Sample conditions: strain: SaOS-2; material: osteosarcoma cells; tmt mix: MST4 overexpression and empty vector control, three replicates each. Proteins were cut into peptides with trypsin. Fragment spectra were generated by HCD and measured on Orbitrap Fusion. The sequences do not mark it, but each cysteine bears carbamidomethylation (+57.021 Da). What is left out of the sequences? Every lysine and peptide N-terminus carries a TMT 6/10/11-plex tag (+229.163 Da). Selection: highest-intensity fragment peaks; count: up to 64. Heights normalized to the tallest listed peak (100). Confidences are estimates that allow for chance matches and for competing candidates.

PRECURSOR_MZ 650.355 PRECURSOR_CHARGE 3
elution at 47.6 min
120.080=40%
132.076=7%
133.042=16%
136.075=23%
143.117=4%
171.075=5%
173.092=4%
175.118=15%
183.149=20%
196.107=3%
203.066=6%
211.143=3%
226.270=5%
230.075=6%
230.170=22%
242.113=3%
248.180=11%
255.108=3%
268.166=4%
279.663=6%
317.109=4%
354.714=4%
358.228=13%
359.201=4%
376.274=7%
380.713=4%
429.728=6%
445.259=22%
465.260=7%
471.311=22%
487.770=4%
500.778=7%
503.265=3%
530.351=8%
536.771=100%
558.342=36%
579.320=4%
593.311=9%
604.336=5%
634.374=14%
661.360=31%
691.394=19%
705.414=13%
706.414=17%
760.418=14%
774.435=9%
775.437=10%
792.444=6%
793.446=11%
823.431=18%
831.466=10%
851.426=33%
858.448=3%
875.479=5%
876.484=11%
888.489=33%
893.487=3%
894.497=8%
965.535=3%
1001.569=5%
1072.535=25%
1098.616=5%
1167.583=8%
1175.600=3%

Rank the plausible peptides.
QIYGCPLGGIGGGTITR 99%

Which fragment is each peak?
888.489  y10
851.426  b5
661.360  y7
136.075  Y immonium
471.311  b2
230.170  cleaved tag
691.394  b4
823.431  a5
133.042  C(cam) immonium
175.118  y1
634.374  b3
358.228  b1
831.466  y9
604.336  y6
1098.616  y12
1001.569  y11
268.166  int(PLG)
1175.600  b9

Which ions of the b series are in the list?
b1, b2, b3, b4, b5 and b9.